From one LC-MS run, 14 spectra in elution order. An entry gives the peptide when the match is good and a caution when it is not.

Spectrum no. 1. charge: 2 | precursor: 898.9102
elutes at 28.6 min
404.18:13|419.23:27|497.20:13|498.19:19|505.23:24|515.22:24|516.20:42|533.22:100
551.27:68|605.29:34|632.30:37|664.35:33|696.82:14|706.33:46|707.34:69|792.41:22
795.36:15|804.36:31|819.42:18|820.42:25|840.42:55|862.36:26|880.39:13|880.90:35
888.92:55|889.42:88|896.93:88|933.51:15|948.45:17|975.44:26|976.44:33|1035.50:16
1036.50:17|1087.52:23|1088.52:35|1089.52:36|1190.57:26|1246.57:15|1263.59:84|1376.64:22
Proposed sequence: TATNEPM(ox)DQQITDSTK selected as M+1
How sure: medium, 75%
Close rivals: TATNEP(ox)MDQQITDSTK selected as M+1 (very low, 10%); something else (very low, 15%)
These differ only in where the modification sits.
Fragment matches for the first candidate:
551.27 y5
664.35 y6
792.41 y7
1036.50 y9 13C
1035.50 y9

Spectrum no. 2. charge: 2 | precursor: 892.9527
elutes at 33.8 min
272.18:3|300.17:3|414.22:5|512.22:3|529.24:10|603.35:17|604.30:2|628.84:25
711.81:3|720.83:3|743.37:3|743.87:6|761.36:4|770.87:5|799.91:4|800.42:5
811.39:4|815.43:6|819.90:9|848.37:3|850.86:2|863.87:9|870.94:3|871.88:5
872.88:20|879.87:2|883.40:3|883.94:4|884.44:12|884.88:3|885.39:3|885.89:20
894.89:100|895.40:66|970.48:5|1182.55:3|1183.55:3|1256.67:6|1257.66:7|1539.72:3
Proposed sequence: WINDPSS(fo)RPTNGSVVK
How sure: very low, 30%
Close rivals: WINDPS(fo)SRPTNGSVVK (very low, 30%); WINDPSSRPT(fo)NGSVVK (very low, 25%); something else (very low, 15%)
These differ only in where the modification sits.
Fragment matches for the first candidate:
628.84 y12++
603.35 y6
884.44 precursor-NH3++
529.24 b4
819.90 b15++
1257.66 y12 13C
743.87 y14++ 13C
1256.67 y12
800.42 y15++ 13C
414.22 b3
883.94 precursor-H2O++
811.39 b15-NH3++
761.36 b14-H2O++
799.91 y15++
1183.55 b10 13C
272.18 a2
512.22 b4-NH3
1539.72 b14
743.37 y14++
720.83 b13++
1182.55 b10
711.81 b13-H2O++
300.17 b2

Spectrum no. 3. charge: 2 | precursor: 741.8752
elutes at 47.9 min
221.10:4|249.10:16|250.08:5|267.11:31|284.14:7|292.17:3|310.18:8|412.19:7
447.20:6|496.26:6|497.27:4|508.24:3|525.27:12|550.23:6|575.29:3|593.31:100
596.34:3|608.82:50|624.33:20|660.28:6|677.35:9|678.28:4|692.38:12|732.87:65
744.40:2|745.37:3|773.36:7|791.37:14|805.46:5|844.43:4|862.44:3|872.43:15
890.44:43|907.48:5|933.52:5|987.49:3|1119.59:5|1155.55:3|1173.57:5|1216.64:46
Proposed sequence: no reliable match

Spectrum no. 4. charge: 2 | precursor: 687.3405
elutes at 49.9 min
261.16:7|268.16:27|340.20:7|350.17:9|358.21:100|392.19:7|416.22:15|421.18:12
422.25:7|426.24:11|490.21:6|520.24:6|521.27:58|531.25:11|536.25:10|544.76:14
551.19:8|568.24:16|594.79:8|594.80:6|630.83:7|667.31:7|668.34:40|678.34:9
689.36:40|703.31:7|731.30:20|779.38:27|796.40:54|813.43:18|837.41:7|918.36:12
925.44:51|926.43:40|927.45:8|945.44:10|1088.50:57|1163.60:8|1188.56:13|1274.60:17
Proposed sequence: VSVYEQFYPGGK
How sure: high, 99%
Close rivals: none
Fragment matches:
358.21 y4
521.27 y5
1088.50 y9
796.40 y7
925.44 y8
668.34 y6
779.38 y7-NH3
268.16 b3-H2O
1274.60 y11
568.24 internal-YEQF
544.76 y9++
421.18 internal-YEQ
536.25 internal-QFYP
350.17 internal-SVY
678.34 precursor-H2O++
261.16 y3

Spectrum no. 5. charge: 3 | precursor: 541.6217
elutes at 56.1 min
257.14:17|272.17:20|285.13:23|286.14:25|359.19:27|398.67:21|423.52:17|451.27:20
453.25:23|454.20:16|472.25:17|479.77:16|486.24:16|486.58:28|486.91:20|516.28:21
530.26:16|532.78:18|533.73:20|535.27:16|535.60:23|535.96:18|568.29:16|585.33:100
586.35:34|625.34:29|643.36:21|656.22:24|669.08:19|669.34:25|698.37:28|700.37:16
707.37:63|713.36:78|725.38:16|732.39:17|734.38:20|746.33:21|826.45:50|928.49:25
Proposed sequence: QVED(-h2o)LLSRDPLAER
How sure: very low, 20%
Close rivals: QVE(-h2o)DLLSRDPLAER (very low, 15%); something else (medium, 65%)
These differ only in where the modification sits.
Fragment matches for the first candidate:
585.33 y5
625.34 y11-NH3++
698.37 y12++
453.25 b8-H2O++
535.96 precursor-NH3+++
472.25 y8++
568.29 b10++
454.20 b4
700.37 y6

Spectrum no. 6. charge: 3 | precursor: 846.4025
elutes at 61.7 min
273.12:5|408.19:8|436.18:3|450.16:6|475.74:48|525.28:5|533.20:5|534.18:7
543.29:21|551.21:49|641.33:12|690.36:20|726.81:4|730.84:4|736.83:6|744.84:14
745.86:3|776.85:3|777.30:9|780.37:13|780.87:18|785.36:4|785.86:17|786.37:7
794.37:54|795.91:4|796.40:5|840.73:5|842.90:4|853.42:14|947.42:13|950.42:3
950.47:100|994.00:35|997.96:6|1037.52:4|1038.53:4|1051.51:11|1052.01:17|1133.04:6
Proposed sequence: SANYDPEGIKSPN(deam)NVPYFPDGVR
How sure: low, 50%
Close rivals: SANYDPEGIKSPNN(deam)VPYFPDGVR (very low, 35%); something else (very low, 15%)
These differ only in where the modification sits.
Fragment matches for the first candidate:
950.47 y8
794.37 b15++
551.21 b5
475.74 y8++
994.00 y18++
543.29 y5
690.36 y6
785.86 b15-NH3++
1052.01 y19++ 13C
853.42 y7
744.84 b14++
947.42 b9
1051.51 y19++
777.30 b7
408.19 internal-PYF
534.18 b5-NH3
997.96 b18++
1133.04 y20++
840.73 precursor-NH3+++
533.20 b5-H2O
273.12 b3
525.28 y9++
842.90 b16++
785.36 b15-H2O++
795.91 y14++
436.18 b4

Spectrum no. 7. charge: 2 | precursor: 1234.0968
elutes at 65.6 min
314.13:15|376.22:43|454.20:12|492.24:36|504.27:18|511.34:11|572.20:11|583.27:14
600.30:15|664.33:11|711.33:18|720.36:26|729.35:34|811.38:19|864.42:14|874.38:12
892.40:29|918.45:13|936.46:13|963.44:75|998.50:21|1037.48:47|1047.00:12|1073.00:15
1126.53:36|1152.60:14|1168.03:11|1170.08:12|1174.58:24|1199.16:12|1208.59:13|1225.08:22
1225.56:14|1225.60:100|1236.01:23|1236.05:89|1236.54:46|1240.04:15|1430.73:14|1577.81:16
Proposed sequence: unknown

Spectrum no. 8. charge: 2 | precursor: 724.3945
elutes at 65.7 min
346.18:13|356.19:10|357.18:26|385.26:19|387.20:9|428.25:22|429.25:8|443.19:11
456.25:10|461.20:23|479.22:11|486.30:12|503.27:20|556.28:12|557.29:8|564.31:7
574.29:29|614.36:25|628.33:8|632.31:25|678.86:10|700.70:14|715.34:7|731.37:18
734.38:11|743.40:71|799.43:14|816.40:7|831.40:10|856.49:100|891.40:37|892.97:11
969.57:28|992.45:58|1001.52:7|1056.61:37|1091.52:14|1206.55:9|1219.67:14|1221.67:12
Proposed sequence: unidentified

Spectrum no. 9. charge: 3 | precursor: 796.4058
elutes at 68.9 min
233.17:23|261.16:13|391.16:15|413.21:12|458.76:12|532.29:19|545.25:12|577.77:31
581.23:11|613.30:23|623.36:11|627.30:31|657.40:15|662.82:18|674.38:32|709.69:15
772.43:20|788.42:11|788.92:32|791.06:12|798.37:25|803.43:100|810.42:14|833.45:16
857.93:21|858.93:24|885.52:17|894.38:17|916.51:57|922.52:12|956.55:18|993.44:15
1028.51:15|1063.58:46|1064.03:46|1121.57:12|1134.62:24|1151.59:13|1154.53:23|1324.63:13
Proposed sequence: FLSN(-nh3)QIHTDDVAFLEEELKR
How sure: very low, 20%
Close rivals: FLSNQ(-nh3)IHTDDVAFLEEELKR (very low, 15%); something else (medium, 65%)
These differ only in where the modification sits.
Fragment matches for the first candidate:
803.43 y6
916.51 y7
1064.03 y18++
1063.58 y8
674.38 y5
577.77 b10++
627.30 b11++
1134.62 y9
1154.53 b10
233.17 a2
532.29 y8++
662.82 b12++
709.69 y18+++
1324.63 b12
261.16 b2
458.76 y7++

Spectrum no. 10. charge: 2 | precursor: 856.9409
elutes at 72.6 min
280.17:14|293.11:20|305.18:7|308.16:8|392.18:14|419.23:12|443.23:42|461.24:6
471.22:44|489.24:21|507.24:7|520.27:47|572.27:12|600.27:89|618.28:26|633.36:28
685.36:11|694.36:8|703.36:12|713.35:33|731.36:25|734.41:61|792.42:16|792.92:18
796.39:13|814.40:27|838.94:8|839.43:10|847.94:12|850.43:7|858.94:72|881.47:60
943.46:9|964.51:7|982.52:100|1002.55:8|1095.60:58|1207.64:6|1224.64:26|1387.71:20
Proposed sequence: EPVYEITFTITNTGK
How sure: high, 99%
Close rivals: none
Fragment matches:
982.52 y9
600.27 b5-H2O
734.41 y7
881.47 y8
1095.60 y10
520.27 y5
471.22 b4-H2O
713.35 b6-H2O
633.36 y6
814.40 b7-H2O
618.28 b5
1224.64 y11
731.36 b6
489.24 b4
1387.71 y12
293.11 internal-YE
792.92 y14++ 13C
792.42 y14++
392.18 internal-VYE
703.36 a6
847.94 precursor-H2O++
419.23 y4
685.36 y12-H2O++
308.16 b3-H2O
694.36 y12++
305.18 y3
507.24 internal-YEIT
964.51 y9-H2O
461.24 a4

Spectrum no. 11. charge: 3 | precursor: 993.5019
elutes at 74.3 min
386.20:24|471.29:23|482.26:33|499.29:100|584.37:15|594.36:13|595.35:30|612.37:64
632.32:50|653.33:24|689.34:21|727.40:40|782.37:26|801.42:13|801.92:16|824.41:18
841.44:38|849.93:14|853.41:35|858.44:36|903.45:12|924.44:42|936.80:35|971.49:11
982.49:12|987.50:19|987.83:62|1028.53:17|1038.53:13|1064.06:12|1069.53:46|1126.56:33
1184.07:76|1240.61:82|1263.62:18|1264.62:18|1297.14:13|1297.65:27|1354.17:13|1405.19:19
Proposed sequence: AVANLID(cam)SPNIDHALNPEIAAEYTQNK
How sure: very low, 30%
Close rivals: (cam)-AVANLIDSPNIDHALNPEIAAEYTQNK (very low, 10%); something else (low, 60%)
These differ only in where the modification sits.
Fragment matches for the first candidate:
987.83 precursor-NH3+++
632.32 y11++
1069.53 y19++
924.44 y8
841.44 b8
858.44 b16++
853.41 y7
936.80 y25+++
482.26 internal-PEIAA
782.37 y6
653.33 y5
689.34 y12++
987.50 precursor-H2O+++
1264.62 y11 13C
1263.62 y11
824.41 b8-NH3
801.92 b15++ 13C
849.93 y15++
801.42 b15++
971.49 b18++

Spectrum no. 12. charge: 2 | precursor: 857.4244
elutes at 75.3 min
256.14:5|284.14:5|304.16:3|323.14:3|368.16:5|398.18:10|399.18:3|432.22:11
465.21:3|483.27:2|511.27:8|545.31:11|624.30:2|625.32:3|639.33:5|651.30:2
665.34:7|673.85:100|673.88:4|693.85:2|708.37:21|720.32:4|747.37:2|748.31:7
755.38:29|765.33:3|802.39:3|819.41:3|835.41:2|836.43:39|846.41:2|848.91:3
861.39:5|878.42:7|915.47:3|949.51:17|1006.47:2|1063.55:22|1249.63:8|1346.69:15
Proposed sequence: no peptide assigned

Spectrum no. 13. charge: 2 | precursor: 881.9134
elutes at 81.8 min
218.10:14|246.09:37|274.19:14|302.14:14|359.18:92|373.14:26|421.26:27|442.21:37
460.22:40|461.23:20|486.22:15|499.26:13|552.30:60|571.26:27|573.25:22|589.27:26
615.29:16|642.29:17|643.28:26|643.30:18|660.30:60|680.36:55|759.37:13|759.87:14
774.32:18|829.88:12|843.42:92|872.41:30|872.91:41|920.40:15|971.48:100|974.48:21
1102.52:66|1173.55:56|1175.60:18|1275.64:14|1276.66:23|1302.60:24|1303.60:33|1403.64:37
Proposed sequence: NMLTEAMQFQM(ox)FVR selected as M+1
How sure: high, 98%
Close rivals: none
Fragment matches:
971.48 y7
843.42 y6
359.18 b3
1102.52 y8
660.30 b6
1173.55 y9
872.91 precursor-H2O++ 13C
460.22 b4
442.21 b4-H2O
1403.64 y11
246.09 b2
1303.60 y10 13C
872.41 precursor-H2O++
421.26 y3
571.26 b5-H2O
589.27 b5
643.28 b6-NH3
1302.60 y10
774.32 b7-NH3
642.29 b6-H2O
274.19 y2
302.14 internal-TEA
218.10 a2

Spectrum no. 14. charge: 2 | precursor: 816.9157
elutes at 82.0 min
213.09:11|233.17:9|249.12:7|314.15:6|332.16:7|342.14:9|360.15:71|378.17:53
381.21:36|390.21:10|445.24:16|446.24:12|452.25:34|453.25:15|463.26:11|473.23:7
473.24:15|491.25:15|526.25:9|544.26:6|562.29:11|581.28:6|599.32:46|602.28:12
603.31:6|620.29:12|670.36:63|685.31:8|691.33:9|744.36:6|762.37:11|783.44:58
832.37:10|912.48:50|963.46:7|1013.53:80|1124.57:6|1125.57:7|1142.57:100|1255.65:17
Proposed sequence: no confident match

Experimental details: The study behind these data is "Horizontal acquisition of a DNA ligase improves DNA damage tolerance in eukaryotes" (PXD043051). Sample source (organism): Adineta vaga. Sample details: material: whole animal soluble protein extract. Cleaved with trypsin. MS/MS acquired on timsTOF Pro.